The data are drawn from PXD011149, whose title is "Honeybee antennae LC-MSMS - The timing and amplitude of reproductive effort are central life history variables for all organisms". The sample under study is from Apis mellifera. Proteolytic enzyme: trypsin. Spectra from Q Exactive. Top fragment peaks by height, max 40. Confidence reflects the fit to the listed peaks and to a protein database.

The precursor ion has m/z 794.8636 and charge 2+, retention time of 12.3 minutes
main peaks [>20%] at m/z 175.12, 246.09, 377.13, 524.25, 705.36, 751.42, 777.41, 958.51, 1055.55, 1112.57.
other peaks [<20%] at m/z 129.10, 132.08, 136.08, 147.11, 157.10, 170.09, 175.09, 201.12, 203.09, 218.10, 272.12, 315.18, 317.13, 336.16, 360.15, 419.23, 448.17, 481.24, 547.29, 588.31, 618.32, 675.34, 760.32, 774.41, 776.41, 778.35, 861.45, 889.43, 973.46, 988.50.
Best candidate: MANC(+57.02)GPPGVSAGAGGTGK
Posterior probability: 0.99
Lower-ranked matches: none
Chemical formula: C63H105N21O23S2
Theoretical neutral mass: 1587.7134 Da
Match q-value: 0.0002
Protein: Tubulin polymerization-promoting protein homolog (LOC411570, A0A7M7GP60)
Organism: Apis mellifera
Observed mass: 1587.713 Da
Order not fixed by the main ion series: M1-A2, G8-V9, G12-A13, G14-G17
Annotated peaks: 147.11 is y1, 419.23 is y5, 547.29 is y7, 618.32 is y8, 705.36 is y9, 861.45 is y11, 958.51 is y12, 1055.55 is y13, 1112.57 is y14, 203.09 is b2, 317.13 is b3, 129.10 is y1-H2O, 175.09 is a2